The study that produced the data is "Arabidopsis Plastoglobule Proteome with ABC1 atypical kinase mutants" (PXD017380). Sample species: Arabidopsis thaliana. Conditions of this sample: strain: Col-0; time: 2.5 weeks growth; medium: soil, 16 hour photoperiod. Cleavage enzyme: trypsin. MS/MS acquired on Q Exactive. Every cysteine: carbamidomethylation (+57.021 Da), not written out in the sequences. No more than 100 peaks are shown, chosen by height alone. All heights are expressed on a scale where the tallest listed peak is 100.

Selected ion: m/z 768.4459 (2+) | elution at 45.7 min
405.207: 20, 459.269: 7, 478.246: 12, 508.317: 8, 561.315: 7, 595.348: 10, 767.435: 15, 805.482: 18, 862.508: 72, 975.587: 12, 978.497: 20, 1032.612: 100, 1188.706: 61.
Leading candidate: AYLGVGLGPLSFLTK
How sure: almost certain
Other possibilities: -
Precursor mass error: +0.9 ppm | Bond coverage: 7 of 14 | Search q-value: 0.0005
What each peak is:
* 1032.612 = y(10)
* 862.508 = y(8)
* 1188.706 = y(12)
* 805.482 = y(7)
* 975.587 = y(9)
* 595.348 = y(5)
* 508.317 = y(4)
* 561.315 = b(6)